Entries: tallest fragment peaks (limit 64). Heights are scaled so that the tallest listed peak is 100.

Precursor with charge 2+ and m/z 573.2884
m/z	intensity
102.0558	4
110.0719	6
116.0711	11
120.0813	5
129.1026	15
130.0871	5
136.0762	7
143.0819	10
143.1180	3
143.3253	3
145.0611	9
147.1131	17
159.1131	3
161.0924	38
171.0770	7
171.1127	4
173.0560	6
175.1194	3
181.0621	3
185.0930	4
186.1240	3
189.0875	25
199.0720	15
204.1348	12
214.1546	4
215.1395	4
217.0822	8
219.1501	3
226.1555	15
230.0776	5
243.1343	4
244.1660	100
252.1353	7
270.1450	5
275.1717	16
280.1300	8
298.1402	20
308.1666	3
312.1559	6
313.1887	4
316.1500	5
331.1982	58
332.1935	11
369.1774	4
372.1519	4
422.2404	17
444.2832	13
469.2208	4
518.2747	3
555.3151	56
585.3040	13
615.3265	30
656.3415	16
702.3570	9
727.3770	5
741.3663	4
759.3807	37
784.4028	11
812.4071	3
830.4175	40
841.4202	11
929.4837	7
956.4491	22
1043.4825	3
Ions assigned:
- 147.1131: y1
- 275.1717: y2
- 332.1935: y3
- 518.2747: y4
- 615.3265: y5
- 308.1666: y5++
- 702.3570: y6
- 759.3807: y7
- 830.4175: y8
- 929.4837: y9
- 217.0822: b2
- 316.1500: b3
- 129.1026: y1-H2O
- 130.0871: y1-NH3
- 741.3663: y7-H2O
- 812.4071: y8-H2O
- 199.0720: b2-H2O
- 298.1402: b3-H2O
- 369.1774: b4-H2O
- 102.0558: a1
- 189.0875: a2
- 469.2208: PWGQ internal
Hits:
1. ESVAGSPWGQK, 90%
Precursor error: +9.6 ppm
Intensity explained: 35%
Bonds covered: 9 of 10
Residues the ladder does not order: E1-S2

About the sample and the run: Proteins were digested with trypsin. The method of fragmentation was HCD.